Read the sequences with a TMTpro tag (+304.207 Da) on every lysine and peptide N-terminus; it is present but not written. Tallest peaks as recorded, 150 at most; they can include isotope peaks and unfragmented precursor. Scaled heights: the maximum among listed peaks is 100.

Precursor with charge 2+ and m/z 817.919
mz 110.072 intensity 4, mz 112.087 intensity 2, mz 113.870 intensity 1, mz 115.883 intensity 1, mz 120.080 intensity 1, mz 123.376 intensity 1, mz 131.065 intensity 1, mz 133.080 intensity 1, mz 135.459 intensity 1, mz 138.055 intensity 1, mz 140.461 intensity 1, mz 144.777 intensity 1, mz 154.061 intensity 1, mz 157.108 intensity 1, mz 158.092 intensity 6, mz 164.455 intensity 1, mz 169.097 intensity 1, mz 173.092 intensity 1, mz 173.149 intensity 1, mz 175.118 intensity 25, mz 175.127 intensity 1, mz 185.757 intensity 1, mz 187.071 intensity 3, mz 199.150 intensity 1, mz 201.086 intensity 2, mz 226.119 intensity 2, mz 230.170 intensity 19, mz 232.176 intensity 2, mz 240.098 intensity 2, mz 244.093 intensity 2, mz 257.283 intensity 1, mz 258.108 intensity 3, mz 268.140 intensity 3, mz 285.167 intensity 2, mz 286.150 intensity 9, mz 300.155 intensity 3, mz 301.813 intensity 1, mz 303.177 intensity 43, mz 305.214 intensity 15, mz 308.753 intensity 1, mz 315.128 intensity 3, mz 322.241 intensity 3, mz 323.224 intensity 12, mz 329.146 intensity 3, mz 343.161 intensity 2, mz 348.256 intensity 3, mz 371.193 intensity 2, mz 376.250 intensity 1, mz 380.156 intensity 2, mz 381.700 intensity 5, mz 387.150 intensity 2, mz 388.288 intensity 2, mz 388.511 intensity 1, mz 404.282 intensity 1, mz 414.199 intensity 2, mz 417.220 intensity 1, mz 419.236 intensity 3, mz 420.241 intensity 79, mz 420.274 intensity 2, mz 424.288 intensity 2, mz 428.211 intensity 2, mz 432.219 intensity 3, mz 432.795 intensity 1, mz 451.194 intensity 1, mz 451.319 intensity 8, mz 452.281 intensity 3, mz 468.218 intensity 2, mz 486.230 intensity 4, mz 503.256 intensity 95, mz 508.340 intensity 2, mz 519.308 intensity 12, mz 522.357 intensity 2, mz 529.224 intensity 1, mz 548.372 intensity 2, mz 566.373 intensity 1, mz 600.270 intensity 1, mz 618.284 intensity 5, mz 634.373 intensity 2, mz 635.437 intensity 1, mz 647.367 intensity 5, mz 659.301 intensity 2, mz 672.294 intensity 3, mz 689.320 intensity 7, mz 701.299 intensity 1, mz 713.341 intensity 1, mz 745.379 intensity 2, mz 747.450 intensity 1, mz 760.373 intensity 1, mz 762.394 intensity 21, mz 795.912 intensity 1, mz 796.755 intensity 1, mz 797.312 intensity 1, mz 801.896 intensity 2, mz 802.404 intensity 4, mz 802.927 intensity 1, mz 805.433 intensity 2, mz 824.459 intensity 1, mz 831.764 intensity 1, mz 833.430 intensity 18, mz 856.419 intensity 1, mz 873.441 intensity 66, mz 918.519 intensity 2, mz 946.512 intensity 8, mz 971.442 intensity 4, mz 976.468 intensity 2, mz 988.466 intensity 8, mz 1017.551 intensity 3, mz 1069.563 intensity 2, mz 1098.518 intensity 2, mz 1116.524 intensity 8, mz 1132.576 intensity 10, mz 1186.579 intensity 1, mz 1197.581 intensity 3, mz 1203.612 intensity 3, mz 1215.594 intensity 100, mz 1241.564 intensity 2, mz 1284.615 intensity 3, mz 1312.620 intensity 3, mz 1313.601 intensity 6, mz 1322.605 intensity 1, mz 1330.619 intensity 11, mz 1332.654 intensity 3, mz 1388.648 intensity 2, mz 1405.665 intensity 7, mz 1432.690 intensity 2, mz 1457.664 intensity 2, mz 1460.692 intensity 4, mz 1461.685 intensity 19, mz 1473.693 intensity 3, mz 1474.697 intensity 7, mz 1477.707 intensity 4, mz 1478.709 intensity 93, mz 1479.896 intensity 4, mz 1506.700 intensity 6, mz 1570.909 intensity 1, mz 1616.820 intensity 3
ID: N[+0.9840]VQDAIADAEQR, probability 0.99
PTMs: deamidation on N1
Neutral mass: 1633.823 Da
Residues whose order the peaks leave open: none
Peak identities: y1 175.118 | y2 303.177 | y3 432.219 | y4 503.256 | y5 618.284 | y6 689.320 | y7 802.404 | y8 873.441 | y9 988.466 | y10 1116.524 | y11 1215.594 | b1 420.241 | b2 519.308 | b3 647.367 | b4 762.394 | b5 833.430 | b6 946.512 | b7 1017.551 | b8 1132.576 | b9 1203.612 | b10 1332.654 | y1-H2O 157.108 | y1-NH3 158.092 | y2-H2O 285.167 | y2-NH3 286.150 | y4-NH3 486.230 | y5-H2O 600.270 | y6-NH3 672.294 | y8-NH3 856.419 | y9-NH3 971.442 | y10-H2O 1098.518 | y11-H2O 1197.581 | b9-NH3 1186.579 | a5 805.433 | a6 918.519 | internal AE-CO 173.092 | internal DA 187.071 | internal AE 201.086 | internal EQ-H2O 240.098 | internal QD 244.093 | internal EQ 258.108 | internal DAI 300.155 | internal QDA 315.128 | internal AEQ 329.146 | internal VQD 343.161 | internal DAIA 371.193 | internal ADAE 387.150 | internal VQDA 414.199 | internal QDAI 428.211 | Imm-R-NH3 112.087 | cleaved tag 305.214

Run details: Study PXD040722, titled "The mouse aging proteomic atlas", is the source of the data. In terms of species, the sample is from Mus musculus. Experimental condition: strain: C57BL/6J; genotype: wild type; mixed in run: ages 6, 15, 24 and 30 months. The peptides result from digestion with trypsin. Acquired on Orbitrap Fusion Lumos.